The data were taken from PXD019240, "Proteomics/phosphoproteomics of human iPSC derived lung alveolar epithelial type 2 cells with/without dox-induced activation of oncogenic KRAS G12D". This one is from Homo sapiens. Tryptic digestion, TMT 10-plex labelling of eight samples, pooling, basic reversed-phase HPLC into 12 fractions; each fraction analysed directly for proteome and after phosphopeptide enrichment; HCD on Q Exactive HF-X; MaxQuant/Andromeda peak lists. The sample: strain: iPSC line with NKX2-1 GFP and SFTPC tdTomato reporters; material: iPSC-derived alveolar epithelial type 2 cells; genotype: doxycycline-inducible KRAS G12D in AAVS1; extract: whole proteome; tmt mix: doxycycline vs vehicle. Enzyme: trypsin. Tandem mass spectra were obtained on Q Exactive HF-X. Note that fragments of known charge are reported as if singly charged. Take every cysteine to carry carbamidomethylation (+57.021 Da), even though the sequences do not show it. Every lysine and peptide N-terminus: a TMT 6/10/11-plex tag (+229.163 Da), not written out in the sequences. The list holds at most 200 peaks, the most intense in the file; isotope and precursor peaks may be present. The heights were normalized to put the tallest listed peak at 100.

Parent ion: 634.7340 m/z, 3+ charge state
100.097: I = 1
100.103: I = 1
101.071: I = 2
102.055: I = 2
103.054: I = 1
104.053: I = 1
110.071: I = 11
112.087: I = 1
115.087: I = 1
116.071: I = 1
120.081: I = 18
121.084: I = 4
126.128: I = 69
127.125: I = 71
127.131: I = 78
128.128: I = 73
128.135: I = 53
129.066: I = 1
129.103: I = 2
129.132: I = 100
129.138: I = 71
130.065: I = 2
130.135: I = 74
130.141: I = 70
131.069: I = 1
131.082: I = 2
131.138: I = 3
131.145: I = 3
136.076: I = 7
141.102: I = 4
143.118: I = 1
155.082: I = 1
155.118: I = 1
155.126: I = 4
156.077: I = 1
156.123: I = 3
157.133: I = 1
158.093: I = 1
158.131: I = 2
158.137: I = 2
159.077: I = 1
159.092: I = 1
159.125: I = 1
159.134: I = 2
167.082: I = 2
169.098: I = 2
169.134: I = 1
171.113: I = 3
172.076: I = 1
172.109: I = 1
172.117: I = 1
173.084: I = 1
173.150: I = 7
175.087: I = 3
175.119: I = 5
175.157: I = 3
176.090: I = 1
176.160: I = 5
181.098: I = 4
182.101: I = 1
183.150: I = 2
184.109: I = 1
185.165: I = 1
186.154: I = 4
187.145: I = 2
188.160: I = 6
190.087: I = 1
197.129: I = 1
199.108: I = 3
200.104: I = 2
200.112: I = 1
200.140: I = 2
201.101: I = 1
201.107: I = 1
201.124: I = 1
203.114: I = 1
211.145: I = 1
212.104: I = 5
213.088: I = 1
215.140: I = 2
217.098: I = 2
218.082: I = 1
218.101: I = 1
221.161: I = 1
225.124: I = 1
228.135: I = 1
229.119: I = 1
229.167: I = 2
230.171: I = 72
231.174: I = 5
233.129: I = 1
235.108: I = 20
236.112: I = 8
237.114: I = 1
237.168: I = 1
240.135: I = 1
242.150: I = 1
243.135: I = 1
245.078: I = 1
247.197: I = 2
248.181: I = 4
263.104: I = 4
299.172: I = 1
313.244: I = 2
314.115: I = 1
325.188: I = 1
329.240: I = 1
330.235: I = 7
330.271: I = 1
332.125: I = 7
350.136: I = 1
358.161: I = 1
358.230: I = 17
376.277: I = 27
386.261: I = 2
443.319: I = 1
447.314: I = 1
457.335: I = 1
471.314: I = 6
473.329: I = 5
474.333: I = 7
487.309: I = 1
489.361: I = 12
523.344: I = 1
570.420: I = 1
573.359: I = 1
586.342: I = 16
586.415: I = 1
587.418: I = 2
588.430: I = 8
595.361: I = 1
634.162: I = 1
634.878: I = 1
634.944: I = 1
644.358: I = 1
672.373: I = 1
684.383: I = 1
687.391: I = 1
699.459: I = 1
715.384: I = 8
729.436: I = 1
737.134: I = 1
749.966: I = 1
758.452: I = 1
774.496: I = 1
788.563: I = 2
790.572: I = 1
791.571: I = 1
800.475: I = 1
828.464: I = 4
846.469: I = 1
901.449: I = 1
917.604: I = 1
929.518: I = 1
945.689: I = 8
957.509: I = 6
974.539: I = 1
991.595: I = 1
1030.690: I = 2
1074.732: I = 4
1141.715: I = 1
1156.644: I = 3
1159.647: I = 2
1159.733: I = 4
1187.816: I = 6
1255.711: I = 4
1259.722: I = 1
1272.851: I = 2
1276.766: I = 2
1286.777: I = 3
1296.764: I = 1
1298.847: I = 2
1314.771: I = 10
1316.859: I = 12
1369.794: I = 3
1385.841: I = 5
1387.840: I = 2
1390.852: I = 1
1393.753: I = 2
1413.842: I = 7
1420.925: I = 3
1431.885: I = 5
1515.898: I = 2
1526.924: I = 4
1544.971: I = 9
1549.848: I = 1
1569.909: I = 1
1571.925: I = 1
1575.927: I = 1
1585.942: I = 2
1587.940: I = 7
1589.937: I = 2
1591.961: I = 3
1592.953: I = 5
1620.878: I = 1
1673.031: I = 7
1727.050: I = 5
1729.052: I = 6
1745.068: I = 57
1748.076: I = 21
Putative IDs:
1) QLDELEKVIK, probability 0.99
Modified residues: only the fixed ones; Monoisotopic mass: 1901.1806 Da; Error: -0.2 ppm; Intensity explained: 69%; Bond coverage: 9 of 9; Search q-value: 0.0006; Species: Homo sapiens; Measured neutral mass: 1901.180 Da; Order not shown by the fragments: none
Peak annotations: tag reporter 129.132, tag reporter 127.131, tag reporter 130.135, tag reporter 128.128, tag ion 230.171, tag reporter 127.125, tag reporter 129.138, tag reporter 130.141, tag reporter 126.128, tag reporter 128.135, y1 376.277, b1 358.230, b3 586.342, y2 489.361, y7 1316.859, b7 1314.771, y9 1544.971, y4 945.689, b4 715.384, y3 588.430, a1 330.235, b8 1413.842, b2 471.314, y6 1187.816, b6 957.509, y8 1431.885, tag ion M+1 231.174, a8 1385.841, y5 1074.732, b9 1526.924, b5 828.464, tag reporter 131.138, a7 1286.777, tag reporter 131.145, immonium E 102.055, immonium Q 101.071, y7-H2O 1298.847, internal-LDE 358.161, a2 443.319, b7-H2O 1296.764, a6 929.518, a4 687.391, internal-LEKV 699.459, a5 800.475, y3-H2O 570.420, internal-ELEK 729.436